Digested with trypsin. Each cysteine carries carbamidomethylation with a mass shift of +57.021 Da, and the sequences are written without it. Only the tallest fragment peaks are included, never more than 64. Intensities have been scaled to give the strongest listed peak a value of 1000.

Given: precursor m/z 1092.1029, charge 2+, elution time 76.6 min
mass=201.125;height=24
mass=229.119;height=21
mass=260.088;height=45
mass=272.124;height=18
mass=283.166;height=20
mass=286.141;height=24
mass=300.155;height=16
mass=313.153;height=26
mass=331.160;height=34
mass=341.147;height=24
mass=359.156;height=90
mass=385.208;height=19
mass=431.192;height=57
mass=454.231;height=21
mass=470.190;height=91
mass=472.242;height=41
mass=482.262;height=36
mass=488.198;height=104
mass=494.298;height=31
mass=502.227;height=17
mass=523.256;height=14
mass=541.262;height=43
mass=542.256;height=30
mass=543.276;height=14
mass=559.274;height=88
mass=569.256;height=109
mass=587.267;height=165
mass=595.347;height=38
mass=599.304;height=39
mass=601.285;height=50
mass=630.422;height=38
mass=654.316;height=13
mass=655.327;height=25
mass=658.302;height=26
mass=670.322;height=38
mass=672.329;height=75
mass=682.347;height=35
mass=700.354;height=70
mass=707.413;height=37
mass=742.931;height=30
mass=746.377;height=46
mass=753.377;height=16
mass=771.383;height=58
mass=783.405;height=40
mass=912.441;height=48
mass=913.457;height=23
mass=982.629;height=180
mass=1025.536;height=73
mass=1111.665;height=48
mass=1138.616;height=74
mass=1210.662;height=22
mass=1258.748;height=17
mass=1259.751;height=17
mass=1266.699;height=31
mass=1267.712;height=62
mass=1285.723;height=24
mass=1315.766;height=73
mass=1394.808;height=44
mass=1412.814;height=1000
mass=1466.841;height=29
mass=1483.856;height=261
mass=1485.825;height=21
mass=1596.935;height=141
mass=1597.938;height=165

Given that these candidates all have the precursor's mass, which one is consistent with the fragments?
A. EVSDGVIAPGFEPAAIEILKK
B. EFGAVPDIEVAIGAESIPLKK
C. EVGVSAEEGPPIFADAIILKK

It's A: EVSDGVIAPGFEPAAIEILKK. How many b and y ions match? 13 for A, 0 for B and 6 for C.

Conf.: 0.99
Fragment matches:
201.13  a2
229.12  b2
260.09  internal SDG
272.12  internal DGV
359.16  internal VSDG
385.21  internal DGVI
431.19  internal PGFE
470.19  b5-H2O
482.26  internal PAAIE
488.20  b5
559.27  a6
569.26  b6-H2O
587.27  b6
595.35  internal PAAIEI
630.42  y5
682.35  b7-H2O
700.35  b7
753.38  b8-H2O
771.38  b8
982.63  y9
1111.67  y10
1258.75  y11
1259.75  y11 isotope
1315.77  y12
1394.81  y13-H2O
1412.81  y13
1466.84  y14-NH3
1483.86  y14
1596.94  y15
1597.94  y15 isotope